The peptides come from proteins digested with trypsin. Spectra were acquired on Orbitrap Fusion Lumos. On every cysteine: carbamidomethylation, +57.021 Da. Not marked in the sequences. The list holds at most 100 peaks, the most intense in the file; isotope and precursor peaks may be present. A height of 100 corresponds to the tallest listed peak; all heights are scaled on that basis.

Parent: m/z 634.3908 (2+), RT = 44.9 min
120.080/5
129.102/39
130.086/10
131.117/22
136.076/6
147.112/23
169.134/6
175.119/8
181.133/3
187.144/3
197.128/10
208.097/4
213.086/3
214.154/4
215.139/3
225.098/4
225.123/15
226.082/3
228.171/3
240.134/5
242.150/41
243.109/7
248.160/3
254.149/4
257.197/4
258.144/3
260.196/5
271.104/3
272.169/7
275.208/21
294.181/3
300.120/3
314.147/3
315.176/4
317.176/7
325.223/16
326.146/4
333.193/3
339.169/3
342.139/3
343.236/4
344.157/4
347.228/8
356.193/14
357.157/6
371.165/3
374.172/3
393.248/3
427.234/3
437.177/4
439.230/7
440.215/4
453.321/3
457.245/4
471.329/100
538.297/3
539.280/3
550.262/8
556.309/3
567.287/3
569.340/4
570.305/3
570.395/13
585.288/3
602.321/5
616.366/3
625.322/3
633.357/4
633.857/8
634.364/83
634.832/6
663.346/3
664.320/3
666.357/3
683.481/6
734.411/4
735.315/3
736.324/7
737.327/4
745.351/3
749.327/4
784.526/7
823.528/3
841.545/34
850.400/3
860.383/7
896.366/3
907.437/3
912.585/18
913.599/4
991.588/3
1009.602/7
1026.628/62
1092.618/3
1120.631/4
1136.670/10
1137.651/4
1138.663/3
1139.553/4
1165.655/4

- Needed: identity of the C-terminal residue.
  K, lysine.

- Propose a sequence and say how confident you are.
  LQNAGTLVPVKK (0.99)

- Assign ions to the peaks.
  - y(1), 147.11
- y(2), 275.21
- y(4), 471.33
- y(5), 570.40
- y(6), 683.48
- y(7), 784.53
- y(8), 841.55
- y(9), 912.59
- y(10), 1026.63
- b(2), 242.15
- b(3), 356.19
- b(4), 427.23
- y(1)-H2O, 129.10
- y(1)-NH3, 130.09
- y(2)-H2O, 257.20
- y(8)-H2O, 823.53
- y(10)-NH3, 1009.60
- y(11)-H2O, 1136.67
- y(11)-NH3, 1137.65
- y(11)-NH3 2+, 569.34
- b(2)-NH3, 225.12
- b(3)-NH3, 339.17
- b(6)-H2O, 567.29
- a(2), 214.15
- int(VP-CO), 169.13
- int(TL-CO), 187.14
- int(VP), 197.13
- int(TL), 215.14
- int(VK), 228.17
- int(QN), 243.11
- int(QNA), 314.15
- int(PVK), 325.22
- int(NAGT), 344.16
- int(QNAG), 371.17
- y(11)-NH3 isotope, 1138.66

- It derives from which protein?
  Uncharacterized protein (g.24034, A0A1B6ETI4, Cuerna arida), residues 445 to 456.

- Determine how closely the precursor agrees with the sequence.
  We calculate m/z 634.3903, so the error is +0.8 ppm.

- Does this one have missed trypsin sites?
  The peptide has 1, after K11.